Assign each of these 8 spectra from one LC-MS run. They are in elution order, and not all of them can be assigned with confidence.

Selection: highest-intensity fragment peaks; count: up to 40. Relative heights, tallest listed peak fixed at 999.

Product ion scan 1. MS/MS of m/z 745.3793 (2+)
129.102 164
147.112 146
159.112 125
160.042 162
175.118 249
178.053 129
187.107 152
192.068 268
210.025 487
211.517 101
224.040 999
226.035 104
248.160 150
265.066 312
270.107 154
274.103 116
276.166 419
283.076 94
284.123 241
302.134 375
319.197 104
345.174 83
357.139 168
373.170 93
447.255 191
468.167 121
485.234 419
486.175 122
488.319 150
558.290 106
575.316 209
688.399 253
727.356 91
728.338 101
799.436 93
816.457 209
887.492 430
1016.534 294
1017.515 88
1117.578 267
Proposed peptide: VSDATEAQIQQATK (almost certain)
Interpreted peaks:
147.112: y1
248.160: y2
319.197: y3
447.255: y4
575.316: y5
688.399: y6
816.457: y7
887.492: y8
1016.534: y9
1117.578: y10
187.107: b2
302.134: b3
373.170: b4
129.102: y1-H2O
558.290: y5-NH3
799.436: y7-NH3
284.123: b3-H2O
159.112: a2
345.174: a4
274.103: int. SDA

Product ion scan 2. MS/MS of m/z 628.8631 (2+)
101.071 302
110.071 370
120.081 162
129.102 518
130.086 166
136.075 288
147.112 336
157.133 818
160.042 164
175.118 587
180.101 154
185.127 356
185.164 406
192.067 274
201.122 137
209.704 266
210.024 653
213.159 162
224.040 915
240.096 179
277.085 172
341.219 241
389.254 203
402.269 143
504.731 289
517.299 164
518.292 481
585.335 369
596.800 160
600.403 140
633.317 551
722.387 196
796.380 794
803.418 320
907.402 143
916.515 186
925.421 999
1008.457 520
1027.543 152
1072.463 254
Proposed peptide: IVQIGTQN(deam)GVVK (almost certain)
Interpreted peaks:
147.112: y1
402.269: y4
517.299: y5
803.418: y8
916.515: y9
213.159: b2
341.219: b3
129.102: y1-H2O
130.086: y1-NH3
1027.543: y10-NH3
185.164: a2
101.071: immonium Q

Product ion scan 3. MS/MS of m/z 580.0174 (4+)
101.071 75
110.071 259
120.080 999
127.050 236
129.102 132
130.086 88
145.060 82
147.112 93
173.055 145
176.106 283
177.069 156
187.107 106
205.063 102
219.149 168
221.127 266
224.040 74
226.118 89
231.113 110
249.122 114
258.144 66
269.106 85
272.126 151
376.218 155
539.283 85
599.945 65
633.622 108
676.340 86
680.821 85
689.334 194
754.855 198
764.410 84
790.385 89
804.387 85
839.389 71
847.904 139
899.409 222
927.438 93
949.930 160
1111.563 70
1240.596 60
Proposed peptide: GDVFTCSVMHEALHNHYTQK (highly likely)
Interpreted peaks:
147.112: y1
376.218: y3
539.283: y4
676.340: y5
226.118: y5³⁺
790.385: y6
927.438: y7
1111.563: y9
1240.596: y10
689.334: y11²⁺
754.855: y12²⁺
804.387: y13²⁺
847.904: y14²⁺
899.409: y15²⁺
599.945: y15³⁺
949.930: y16²⁺
633.622: y16³⁺
173.055: b2
272.126: b3
129.102: y1-H2O
130.086: y1-NH3
258.144: y2-NH3
680.821: y11-NH3²⁺
839.389: y14-NH3²⁺
145.060: a2
177.069: int. TC-CO
187.107: int. SV
205.063: int. TC
221.127: int. FT-CO
231.113: int. FT-H2O
249.122: int. FT
269.106: int. MH
101.071: immonium Q
110.071: immonium H
120.080: immonium F

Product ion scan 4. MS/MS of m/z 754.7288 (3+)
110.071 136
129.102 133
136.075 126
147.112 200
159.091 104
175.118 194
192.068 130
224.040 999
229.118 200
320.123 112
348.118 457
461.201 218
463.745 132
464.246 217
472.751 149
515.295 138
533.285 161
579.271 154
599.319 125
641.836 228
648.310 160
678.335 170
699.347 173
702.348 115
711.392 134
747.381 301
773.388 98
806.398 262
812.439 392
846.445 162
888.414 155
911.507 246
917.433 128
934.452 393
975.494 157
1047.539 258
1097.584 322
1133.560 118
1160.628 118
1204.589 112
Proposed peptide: EALHIVHSGIASAEVVDQVMR with an M+1 precursor (highly likely)
Interpreted peaks:
175.118: y1
533.285: y4
648.310: y5
747.381: y6
846.445: y7
975.494: y8
1133.560: y10
1204.589: y11
472.751: b9²⁺
463.745: b9-H2O²⁺
599.319: b12-H2O²⁺
110.071: immonium H
464.246: b9-H2O²⁺ iso1

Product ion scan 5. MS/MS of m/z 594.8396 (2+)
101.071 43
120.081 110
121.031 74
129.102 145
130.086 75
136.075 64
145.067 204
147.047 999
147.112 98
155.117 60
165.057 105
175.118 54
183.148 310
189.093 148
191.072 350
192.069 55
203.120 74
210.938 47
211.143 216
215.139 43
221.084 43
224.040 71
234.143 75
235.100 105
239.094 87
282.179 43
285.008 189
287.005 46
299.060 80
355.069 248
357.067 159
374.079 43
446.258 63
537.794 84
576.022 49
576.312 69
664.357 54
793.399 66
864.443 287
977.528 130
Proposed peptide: LPIAEAFGLEK with an M+1 precursor (almost certain)
Interpreted peaks:
147.112: y1
446.258: y4
664.357: y6
793.399: y7
864.443: y8
977.528: y9
537.794: y10²⁺
211.143: b2
129.102: y1-H2O
130.086: y1-NH3
183.148: a2
282.179: int. PIA
120.081: immonium F

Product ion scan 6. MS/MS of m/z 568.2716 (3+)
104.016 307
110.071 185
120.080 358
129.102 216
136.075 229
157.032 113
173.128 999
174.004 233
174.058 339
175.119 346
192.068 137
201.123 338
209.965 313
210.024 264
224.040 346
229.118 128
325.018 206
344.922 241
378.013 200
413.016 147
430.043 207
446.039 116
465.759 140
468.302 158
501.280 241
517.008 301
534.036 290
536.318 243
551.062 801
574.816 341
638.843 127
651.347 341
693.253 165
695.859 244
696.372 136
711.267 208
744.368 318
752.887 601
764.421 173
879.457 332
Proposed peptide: HQN(deam)ADGSIDLDTLFR (more likely than not); HQ(deam)NADGSIDLDTLFR (less likely)
Localization is not certain.
Interpreted peaks, assuming the first:
175.119: y1
536.318: y4
651.347: y5
764.421: y6
879.457: y7
711.267: b7
693.253: b7-H2O
110.071: immonium H
120.080: immonium F

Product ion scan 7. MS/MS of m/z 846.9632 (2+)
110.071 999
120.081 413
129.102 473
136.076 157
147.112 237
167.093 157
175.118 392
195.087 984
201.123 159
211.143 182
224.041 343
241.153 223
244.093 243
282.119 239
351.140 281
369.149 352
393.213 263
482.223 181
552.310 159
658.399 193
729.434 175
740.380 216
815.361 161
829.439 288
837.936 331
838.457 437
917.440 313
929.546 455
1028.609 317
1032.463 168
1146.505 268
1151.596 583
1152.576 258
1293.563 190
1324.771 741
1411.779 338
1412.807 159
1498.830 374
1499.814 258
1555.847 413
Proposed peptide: HGSSPAQVSLAWLIAR (almost certain)
Interpreted peaks:
175.118: y1
658.399: y5
729.434: y6
929.546: y8
1028.609: y9
1324.771: y12
1411.779: y13
1498.830: y14
1555.847: y15
195.087: b2
282.119: b3
369.149: b4
351.140: b4-H2O
167.093: a2
838.457: p-NH3²⁺
201.123: int. SL
110.071: immonium H

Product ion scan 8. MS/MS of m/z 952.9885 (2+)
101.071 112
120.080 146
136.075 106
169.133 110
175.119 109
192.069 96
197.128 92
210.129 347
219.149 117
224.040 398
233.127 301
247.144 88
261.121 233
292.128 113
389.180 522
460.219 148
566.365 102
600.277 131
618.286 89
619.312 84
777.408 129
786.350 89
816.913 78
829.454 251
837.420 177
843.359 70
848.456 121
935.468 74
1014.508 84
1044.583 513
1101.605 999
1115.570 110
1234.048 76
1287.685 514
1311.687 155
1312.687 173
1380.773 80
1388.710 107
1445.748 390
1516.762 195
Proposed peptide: PYQAGTWGPVASVAMITR (almost certain)
Interpreted peaks:
175.119: y1
848.456: y8
1044.583: y10
1101.605: y11
1287.685: y12
1445.748: y14
261.121: b2
389.180: b3
460.219: b4
618.286: b6
600.277: b6-H2O
786.350: b7-H2O
233.127: a2
169.133: int. PV-CO
197.128: int. PV
292.128: int. YQ
101.071: immonium Q
136.075: immonium Y

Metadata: The peptides come from proteins digested with trypsin. Which instrument? Q Exactive HF.